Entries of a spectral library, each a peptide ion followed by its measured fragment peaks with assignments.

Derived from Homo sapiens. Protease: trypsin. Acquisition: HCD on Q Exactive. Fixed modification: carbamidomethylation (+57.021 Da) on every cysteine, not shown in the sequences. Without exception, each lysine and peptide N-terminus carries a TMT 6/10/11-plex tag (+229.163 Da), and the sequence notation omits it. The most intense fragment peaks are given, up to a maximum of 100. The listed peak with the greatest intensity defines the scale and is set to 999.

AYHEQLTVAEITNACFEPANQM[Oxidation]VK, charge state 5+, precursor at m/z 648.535
120.081 185 immonium F
133.043 96 immonium C(cam)
141.066 25
141.102 55 int PA-28
158.092 54 int NA-28
169.097 58 int PA
171.113 25 int VA
181.097 61
185.092 51
186.087 25 int NA
197.128 59 int LT-18
201.087 49 int AE
209.092 51
215.139 25 int LT
216.098 80 int TN
230.170 222 tag ion
232.075 51 int AC
248.180 47
249.123 62 int FE-28
252.134 101
263.085 44
270.145 27
277.118 57 int FE
280.111 168 int CF-28
283.140 67 int PAN
287.135 72 int TNA
287.171 27
301.169 87 b3(2+)
301.207 24 b1
306.145 83
308.106 75 int CF
310.702 56
325.187 23
326.171 28
353.181 41
359.228 264
365.689 94 b4(2+)
374.203 60
376.276 352 y1
383.718 57
392.231 44
400.745 110
411.198 58 int PANQ
415.721 77
423.198 24
429.217 43
429.719 635 b5(2+)
436.263 86
437.149 49 int CFE
464.271 98 b2
465.747 60
466.241 69
467.764 25
470.791 50
472.263 133
475.344 259 y2
476.278 129
484.790 470
485.328 138
486.261 359 b6(2+)
514.772 51
519.268 65
523.343 25
527.278 52
527.780 999 b7-18(2+)
531.792 71
536.785 325 b7(2+)
540.306 132
541.355 73
549.311 46
558.382 148 y3-64
561.266 51
572.323 25
573.333 48 a3
577.313 369 b8-18(2+)
586.321 206 b8(2+)
601.329 147 b3
612.831 23 b9-18(2+)
620.395 122
621.838 372 b9(2+)
669.412 93
677.355 24 b10-18(2+)
686.359 398 b10(2+)
686.441 44 y4-64
717.449 394
730.370 165 b4
800.484 117 y5-64
818.498 67
858.431 68 b5
871.519 65 y6-64
951.545 52
968.575 220 y7-64
971.514 65 b6
1054.549 45 b7-18
1097.614 24 y8-64
1137.626 51
1140.633 49
1171.631 24 b8
1371.694 26
2875.363 60
Reliability: 90%

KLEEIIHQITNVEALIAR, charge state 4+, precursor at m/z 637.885
120.081 190
133.043 28
136.076 73
155.093 69
158.093 28 y1-17
159.092 62
175.119 227 y1
183.149 58
196.145 25
197.129 89
211.144 25
214.119 27 int NV
214.155 30 int QI-28
216.098 102 int TN
229.118 26 int VE
229.129 53 y2-17
230.170 337 tag ion
242.150 61 int QI
246.156 33 y2
248.181 260
266.125 96 int HQ
287.134 59
288.203 61
300.119 35
314.172 28 int EAL
343.162 35 int NVE
343.254 26
371.181 55
376.276 474
415.281 115 b3(2+)
428.262 25
430.286 30
431.947 26
441.281 80 b7(3+)
446.955 229
463.308 234
465.805 171
472.325 81 y4
474.634 58
475.344 85
479.802 684 b4(2+)
483.966 286 b8(3+)
489.360 64
490.737 29
506.988 26
521.661 25 b9(3+)
522.347 253
535.845 99
536.345 875 b5(2+)
543.362 183 y5
543.662 56
549.340 63
549.675 103
558.308 153
576.393 107
578.336 202
578.684 28
578.890 100
587.682 29
592.386 60
592.887 999 b6(2+)
605.353 33 y11-18(2+)
609.838 62
611.375 31
621.345 28
628.348 92
629.344 229
644.349 231
647.421 128
653.358 244
660.916 31
661.415 201 b7(2+)
672.405 208 y6
700.894 169
705.435 77
709.899 150
725.444 89 b8(2+)
738.364 100
741.427 61
742.430 282
766.438 58
771.471 129 y7
787.493 29
788.478 32
796.347 26
855.514 65
868.486 29 y8-17
881.499 93
885.516 149 y8
958.600 164 b4
969.542 82 y9-17
986.564 335 y9
988.584 33
994.584 97 b13-18(2+)
1043.684 26 a5
1063.611 63
1071.688 113 b5
1081.616 122
1099.649 151 y10
1184.768 161 b6
Reliability: 99%